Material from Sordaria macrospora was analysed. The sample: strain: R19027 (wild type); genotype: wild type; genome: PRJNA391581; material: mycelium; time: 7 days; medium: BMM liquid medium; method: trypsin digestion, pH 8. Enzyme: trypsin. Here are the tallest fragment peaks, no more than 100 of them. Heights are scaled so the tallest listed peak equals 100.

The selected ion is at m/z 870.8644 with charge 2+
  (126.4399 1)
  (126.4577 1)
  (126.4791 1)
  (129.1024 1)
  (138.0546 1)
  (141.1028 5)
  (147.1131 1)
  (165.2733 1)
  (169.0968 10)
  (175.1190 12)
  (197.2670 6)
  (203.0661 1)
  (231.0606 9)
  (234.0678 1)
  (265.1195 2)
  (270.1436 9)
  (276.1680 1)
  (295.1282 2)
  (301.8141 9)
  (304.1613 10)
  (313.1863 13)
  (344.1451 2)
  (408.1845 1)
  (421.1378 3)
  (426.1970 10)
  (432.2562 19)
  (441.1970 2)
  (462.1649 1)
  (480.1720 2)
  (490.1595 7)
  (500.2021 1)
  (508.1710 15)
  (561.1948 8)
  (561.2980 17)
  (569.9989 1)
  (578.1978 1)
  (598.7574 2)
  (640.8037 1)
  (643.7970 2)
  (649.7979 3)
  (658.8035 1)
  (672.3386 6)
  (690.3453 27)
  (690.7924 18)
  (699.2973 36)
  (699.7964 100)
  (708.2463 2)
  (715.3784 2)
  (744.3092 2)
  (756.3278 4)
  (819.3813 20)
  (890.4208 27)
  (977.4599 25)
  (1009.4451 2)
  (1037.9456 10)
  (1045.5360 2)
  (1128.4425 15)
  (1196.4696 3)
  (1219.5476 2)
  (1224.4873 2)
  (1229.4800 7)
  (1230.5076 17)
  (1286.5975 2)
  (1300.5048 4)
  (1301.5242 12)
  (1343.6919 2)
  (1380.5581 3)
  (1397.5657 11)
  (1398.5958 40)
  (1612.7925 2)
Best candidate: DDIPATC[Trioxidation]SAEEEKER
How sure: 90%
Not ruled out: none in contention
Mods: trioxidation on C7
Precursor mass error: -0.8 ppm
Observed mass: 1739.714 Da
Fragment matches: 175.1190 [y(1)] | 304.1613 [y(2)] | 432.2562 [y(3)] | 561.2980 [y(4)] | 690.3453 [y(5)] | 819.3813 [y(6)] | 890.4208 [y(7)] | 977.4599 [y(8)] | 1128.4425 [y(9)] | 1229.4800 [y(10)] | 699.2973 [y(12)++] | 231.0606 [b(2)] | 344.1451 [b(3)] | 441.1970 [b(4)] | 672.3386 [y(5)-H2O] | 1380.5581 [y(12)-NH3] | 203.0661 [a(2)] | 141.1028 [int. PA-CO] | 169.0968 [int. PA] | 270.1436 [int. PAT] | 421.1378 [int. PATC[Trioxidation]] | 508.1710 [int. PATC[Trioxidation]S]